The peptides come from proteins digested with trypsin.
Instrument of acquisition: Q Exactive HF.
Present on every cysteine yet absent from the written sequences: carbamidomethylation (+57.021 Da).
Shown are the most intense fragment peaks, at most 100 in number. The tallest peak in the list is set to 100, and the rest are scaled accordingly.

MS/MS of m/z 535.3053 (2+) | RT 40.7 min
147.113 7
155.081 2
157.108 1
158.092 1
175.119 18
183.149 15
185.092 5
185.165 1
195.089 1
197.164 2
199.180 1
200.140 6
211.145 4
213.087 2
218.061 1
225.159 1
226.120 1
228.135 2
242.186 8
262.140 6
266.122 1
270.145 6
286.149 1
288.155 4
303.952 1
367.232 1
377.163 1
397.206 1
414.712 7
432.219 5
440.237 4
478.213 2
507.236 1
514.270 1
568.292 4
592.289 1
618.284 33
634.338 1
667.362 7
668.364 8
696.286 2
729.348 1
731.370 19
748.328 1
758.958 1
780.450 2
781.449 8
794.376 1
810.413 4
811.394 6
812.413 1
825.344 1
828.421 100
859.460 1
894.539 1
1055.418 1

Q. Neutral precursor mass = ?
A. Neutral mass = 2 × (m/z − 1.00728) = 1068.596 Da.

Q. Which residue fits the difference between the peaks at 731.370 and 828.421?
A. The step is 97.051; proline (P) has residue mass 97.053 and matches it.

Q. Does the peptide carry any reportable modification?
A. No, there is none to report.

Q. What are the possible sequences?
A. LKPLGEQER
Estimated confidence: 99%

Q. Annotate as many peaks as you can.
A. 157.108 is y1-H2O | 158.092 is y1-NH3 | 175.119 is y1 | 183.149 is int(PL-CO) | 211.145 is int(PL) | 225.159 is b2-NH3 | 242.186 is b2 | 286.149 is y2-H2O | 397.206 is int(PLGE) | 414.712 is y7 2+ | 432.219 is y3 | 618.284 is y5 | 731.370 is y6 | 810.413 is y7-H2O | 811.394 is y7-NH3 | 828.421 is y7

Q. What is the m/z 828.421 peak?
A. m/z 828.421: y7, the last 7 residues (PLGEQER), charge 1+.